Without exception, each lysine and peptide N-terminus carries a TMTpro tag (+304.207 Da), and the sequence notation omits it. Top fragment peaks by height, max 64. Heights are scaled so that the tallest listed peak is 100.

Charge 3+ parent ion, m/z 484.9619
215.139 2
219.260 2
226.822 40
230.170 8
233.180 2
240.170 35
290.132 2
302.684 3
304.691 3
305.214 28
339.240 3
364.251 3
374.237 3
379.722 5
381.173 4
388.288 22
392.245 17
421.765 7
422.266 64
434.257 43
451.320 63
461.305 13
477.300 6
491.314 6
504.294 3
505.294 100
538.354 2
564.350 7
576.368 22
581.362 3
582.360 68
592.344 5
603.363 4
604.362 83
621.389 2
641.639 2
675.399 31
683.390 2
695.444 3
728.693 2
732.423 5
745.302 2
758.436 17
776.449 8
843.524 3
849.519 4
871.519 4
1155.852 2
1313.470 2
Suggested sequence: EAVAT[Dehydrated]IMK
Estimated probability: 0.90
Not ruled out: none found
Modified residues: dehydration on T5; Formula: C53[13C]14H115N11[15N]4O17S; Monoisotopic mass: 1451.8667 Da; Mass error: -2.0 ppm; Matched intensity: 63%; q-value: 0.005; Measured neutral mass: 1451.864 Da; Residues whose order the peaks leave open: none
Fragment assignments: 451.320 y1; 582.360 y2; 695.444 y3; 849.519 y5; 434.257 b1; 505.294 b2; 604.362 b3; 675.399 b4; 758.436 b5; 871.519 b6; 564.350 y2-H2O; 477.300 a2; 576.368 a3; 843.524 a6; 305.214 tag ion

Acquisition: Digestion enzyme: trypsin. MS/MS acquired on Orbitrap Fusion Lumos.